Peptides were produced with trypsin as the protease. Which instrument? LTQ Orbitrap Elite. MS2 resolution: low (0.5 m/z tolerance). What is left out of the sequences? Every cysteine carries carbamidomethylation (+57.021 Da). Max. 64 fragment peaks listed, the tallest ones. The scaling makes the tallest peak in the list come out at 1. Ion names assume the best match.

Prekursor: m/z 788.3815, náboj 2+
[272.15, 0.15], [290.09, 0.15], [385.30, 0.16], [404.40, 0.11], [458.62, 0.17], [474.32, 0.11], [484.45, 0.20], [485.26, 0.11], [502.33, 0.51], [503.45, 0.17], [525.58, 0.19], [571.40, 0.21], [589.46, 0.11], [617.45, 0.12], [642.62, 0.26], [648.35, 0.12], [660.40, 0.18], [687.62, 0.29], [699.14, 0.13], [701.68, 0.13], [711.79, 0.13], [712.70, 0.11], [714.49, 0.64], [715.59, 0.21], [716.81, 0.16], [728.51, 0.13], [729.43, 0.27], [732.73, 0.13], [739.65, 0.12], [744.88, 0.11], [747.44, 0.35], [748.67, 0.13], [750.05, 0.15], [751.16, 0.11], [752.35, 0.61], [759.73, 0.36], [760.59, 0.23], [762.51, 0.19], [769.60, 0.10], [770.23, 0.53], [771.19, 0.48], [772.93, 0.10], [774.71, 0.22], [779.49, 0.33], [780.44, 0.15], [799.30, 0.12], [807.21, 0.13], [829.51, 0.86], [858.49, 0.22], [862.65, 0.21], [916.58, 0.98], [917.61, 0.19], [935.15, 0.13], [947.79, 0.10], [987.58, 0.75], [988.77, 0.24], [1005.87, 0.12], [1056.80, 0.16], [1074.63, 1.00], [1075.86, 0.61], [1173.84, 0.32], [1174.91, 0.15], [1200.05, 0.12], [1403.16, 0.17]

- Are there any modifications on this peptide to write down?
  No.

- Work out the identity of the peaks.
  1074.63 y10; 916.58 y8; 829.51 y7; 987.58 y9; 714.49 y6; 502.33 b5; 747.44 b8; 779.49 precursor-H2O++; 1173.84 y11; 687.62 y13++; 729.43 b8-H2O; 988.77 y9 iso1; 571.40 b6-H2O; 715.59 y6 iso1; 917.61 y8 iso1; 660.40 b7; 503.45 b5 iso1; 385.30 b4-H2O; 272.15 b3-H2O; 1174.91 y11 iso1; 290.09 b3; 617.45 y5; 474.32 a5; 589.46 b6

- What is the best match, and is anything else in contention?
  DSSLVSASDPEELAR [high, 99%]

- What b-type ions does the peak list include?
  b3, b5, b6, b7 and b8.

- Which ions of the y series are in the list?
  y5, y6, y7, y8, y9, y10, y11 and y13.

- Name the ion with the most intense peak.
  The ion y10 gives the peak at m/z 1074.63; it corresponds to the last 10 residues (SASDPEELAR), charge 1+.

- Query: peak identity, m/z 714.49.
  The annotation at m/z 714.49 is y6, which stands for the last 6 residues (PEELAR), charge 1+.